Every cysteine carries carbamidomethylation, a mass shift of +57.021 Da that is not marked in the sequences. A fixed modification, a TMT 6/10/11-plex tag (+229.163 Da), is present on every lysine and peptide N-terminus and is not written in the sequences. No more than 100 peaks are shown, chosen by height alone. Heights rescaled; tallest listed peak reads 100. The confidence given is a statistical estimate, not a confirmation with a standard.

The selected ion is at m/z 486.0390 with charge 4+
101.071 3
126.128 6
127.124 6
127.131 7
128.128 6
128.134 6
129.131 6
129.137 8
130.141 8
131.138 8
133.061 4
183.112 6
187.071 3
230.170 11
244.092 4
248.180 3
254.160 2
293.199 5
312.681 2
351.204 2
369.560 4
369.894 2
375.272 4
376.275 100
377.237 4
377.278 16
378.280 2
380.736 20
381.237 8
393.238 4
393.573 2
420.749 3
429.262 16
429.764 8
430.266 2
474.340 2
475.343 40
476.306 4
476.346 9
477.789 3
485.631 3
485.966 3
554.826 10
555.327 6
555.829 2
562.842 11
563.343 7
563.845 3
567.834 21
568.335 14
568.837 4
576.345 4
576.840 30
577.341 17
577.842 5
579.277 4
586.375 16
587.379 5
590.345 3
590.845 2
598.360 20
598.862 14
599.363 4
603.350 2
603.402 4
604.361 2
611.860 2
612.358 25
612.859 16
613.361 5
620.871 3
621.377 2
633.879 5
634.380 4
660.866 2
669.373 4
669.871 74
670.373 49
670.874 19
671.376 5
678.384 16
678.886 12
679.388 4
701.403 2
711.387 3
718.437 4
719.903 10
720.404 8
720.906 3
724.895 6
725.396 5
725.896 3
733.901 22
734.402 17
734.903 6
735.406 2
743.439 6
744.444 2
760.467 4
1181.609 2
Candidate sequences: {"FVQRPPPTADQVK": "very strong, 99%"}
Calculated monoisotopic mass: 1940.1249 Da
Matched intensity: 77%
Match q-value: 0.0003
Neutral mass: 1940.127 Da
Stretches of unproven order: P7-T8
Fragment annotation: 376.275 = y1; 475.343 = y2; 603.402 = y3; 377.237 = b1; 476.306 = b2; 604.361 = b3; 760.467 = b4; 380.736 = b4²⁺; 429.262 = b5²⁺; 477.789 = b6²⁺; 576.840 = b8²⁺; 612.358 = b9²⁺; 669.871 = b10²⁺; 733.901 = b11²⁺; 586.375 = y3-NH3; 701.403 = y4-NH3; 351.204 = y4-NH3²⁺; 743.439 = b4-NH3; 420.749 = b5-NH3²⁺; 567.834 = b8-H2O²⁺; 603.350 = b9-H2O²⁺; 660.866 = b10-H2O²⁺; 724.895 = b11-H2O²⁺; 187.071 = int. AD; 244.092 = int. DQ; 254.160 = int. RP; 579.277 = int. PPPTAD; 101.071 = Imm-Q; 230.170 = intact tag; 126.128 = reporter ion; 127.124 = reporter ion; 127.131 = reporter ion; 128.128 = reporter ion; 128.134 = reporter ion; 129.131 = reporter ion; 129.137 = reporter ion; 130.141 = reporter ion; 131.138 = reporter ion; 377.278 = y1 iso1; 378.280 = y1 iso2; 381.237 = b4²⁺ iso1; 429.764 = b5²⁺ iso1; 430.266 = b5²⁺ iso2; 476.346 = y2 iso1; 568.335 = b8-H2O²⁺ iso1; 568.837 = b8-H2O²⁺ iso2; 577.341 = b8²⁺ iso1; 577.842 = b8²⁺ iso2; 587.379 = y3-NH3 iso1; 612.859 = b9²⁺ iso1; 613.361 = b9²⁺ iso2; 670.373 = b10²⁺ iso1; 670.874 = b10²⁺ iso2; 671.376 = b10²⁺ iso3; 725.396 = b11-H2O²⁺ iso1; 725.896 = b11-H2O²⁺ iso2; 734.402 = b11²⁺ iso1; 734.903 = b11²⁺ iso2; 735.406 = b11²⁺ iso3; 744.444 = b4-NH3 iso1

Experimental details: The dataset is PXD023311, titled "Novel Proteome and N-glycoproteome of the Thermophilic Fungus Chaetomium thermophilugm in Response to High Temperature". Sample: Thermochaetoides thermophila. The proteins were cleaved with trypsin. Instrument: Q Exactive Plus (fragmentation by HCD).